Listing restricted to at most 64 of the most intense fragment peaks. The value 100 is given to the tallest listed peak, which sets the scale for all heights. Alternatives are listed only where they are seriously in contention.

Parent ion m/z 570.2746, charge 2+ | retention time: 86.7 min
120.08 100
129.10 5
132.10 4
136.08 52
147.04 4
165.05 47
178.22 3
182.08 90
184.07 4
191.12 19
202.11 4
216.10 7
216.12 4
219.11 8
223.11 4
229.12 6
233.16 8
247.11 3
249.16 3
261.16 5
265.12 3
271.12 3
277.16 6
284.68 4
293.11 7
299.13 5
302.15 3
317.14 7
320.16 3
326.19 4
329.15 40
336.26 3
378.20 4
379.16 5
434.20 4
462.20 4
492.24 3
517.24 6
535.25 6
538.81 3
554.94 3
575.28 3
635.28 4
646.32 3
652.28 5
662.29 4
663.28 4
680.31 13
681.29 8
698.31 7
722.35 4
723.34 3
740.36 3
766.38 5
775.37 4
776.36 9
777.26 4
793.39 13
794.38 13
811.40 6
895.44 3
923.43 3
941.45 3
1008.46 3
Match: AFTNTYLFY, 99%
Modified residues: none | Molecular formula: C57H74N10O15 | Calculated monoisotopic mass: 1138.5335 Da | Intensity explained: 72% | Backbone bonds with an ion: 7 of 8 | Protein: Transmembrane channel-like protein 8 (TMC8, Q8IU68) | Taxon: Homo sapiens | Precursor neutral mass: 1138.535 Da | Order taken from the database: A1-F2
Peak assignments:
120.08 100 imm F
129.10 5 ?
132.10 4 ?
136.08 52 imm Y
147.04 4 ?
165.05 47 ?
178.22 3 ?
182.08 90 y1
184.07 4 ?
191.12 19 a2
202.11 4 ?
216.10 7 internal TN
216.12 4 ?
219.11 8 b2
223.11 4 ?
229.12 6 ?
233.16 8 internal LF-28
247.11 3 internal TY-18
249.16 3 internal YL-28
261.16 5 internal LF
265.12 3 internal TY
271.12 3 ?
277.16 6 internal YL
284.68 4 ?
293.11 7 ?
299.13 5 internal TNT-18
302.15 3 b3-18
317.14 7 internal TNT
320.16 3 b3
326.19 4 ?
329.15 40 y2
336.26 3 ?
378.20 4 internal TYL
379.16 5 internal NTY
434.20 4 b4
462.20 4 ?
492.24 3 internal NTYL
517.24 6 b5-18
535.25 6 b5
538.81 3 ?
554.94 3 ?
575.28 3 ?
635.28 4 ?
646.32 3 ?
652.28 5 ?
662.29 4 ?
663.28 4 ?
680.31 13 b6-18
681.29 8 b6-17
698.31 7 b6
722.35 4 ?
723.34 3 ?
740.36 3 ?
766.38 5 ?
775.37 4 ?
776.36 9 ?
777.26 4 ?
793.39 13 b7-18
794.38 13 b7-17
811.40 6 b7
895.44 3 ?
923.43 3 ?
941.45 3 b8-17
1008.46 3 ?

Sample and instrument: The sample derives from Homo sapiens. Recorded for this sample: extract: HLA-I bound peptides (immunoprecipitation). No enzymatic digestion preceded the measurement of these peptides. Instrument = Orbitrap Fusion Lumos; fragmentation = HCD.